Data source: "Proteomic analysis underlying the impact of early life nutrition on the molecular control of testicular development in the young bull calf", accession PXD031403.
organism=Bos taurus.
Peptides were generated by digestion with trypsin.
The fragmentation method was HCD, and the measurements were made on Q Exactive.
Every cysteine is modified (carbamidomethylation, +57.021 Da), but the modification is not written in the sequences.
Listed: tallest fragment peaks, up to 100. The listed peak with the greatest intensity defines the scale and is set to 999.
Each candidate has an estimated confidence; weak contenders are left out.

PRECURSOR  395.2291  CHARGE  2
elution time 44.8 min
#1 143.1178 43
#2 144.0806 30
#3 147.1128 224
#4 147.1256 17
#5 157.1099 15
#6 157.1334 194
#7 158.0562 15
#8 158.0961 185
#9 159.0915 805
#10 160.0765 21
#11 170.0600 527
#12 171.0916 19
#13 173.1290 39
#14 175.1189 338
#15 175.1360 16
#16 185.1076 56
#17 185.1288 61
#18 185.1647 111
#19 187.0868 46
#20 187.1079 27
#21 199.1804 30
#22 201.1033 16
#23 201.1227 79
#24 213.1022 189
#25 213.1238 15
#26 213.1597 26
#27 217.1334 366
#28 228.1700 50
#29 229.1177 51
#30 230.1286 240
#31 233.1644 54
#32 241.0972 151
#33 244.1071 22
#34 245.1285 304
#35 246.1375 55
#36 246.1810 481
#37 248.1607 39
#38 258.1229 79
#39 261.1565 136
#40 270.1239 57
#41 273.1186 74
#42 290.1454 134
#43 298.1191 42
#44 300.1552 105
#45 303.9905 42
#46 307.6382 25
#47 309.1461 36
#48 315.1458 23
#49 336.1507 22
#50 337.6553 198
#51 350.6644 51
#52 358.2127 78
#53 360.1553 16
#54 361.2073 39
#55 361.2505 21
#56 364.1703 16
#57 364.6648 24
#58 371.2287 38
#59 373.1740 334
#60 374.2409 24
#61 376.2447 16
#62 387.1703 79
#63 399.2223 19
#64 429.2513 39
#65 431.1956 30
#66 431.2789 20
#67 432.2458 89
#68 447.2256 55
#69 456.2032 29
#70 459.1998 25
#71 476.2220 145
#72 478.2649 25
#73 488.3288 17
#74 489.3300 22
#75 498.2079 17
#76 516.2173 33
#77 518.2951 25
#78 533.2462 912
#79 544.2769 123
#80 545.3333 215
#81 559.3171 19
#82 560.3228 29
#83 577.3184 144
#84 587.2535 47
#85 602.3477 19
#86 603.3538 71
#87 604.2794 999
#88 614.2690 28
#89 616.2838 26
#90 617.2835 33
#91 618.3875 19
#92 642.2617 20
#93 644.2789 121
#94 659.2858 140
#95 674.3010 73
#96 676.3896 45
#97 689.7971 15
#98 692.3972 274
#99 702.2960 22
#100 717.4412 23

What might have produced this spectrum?
PFIADVK, high

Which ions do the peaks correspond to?
147.1128 -> y1 | 217.1334 -> a2 | 228.1700 -> y2-H2O | 245.1285 -> b2 | 246.1810 -> y2 | 300.1552 -> int. IAD | 358.2127 -> b3 | 361.2073 -> y3 | 399.2223 -> int. IADV | 429.2513 -> b4 | 432.2458 -> y4 | 447.2256 -> int. FIAD | 544.2769 -> b5 | 545.3333 -> y5 | 692.3972 -> y6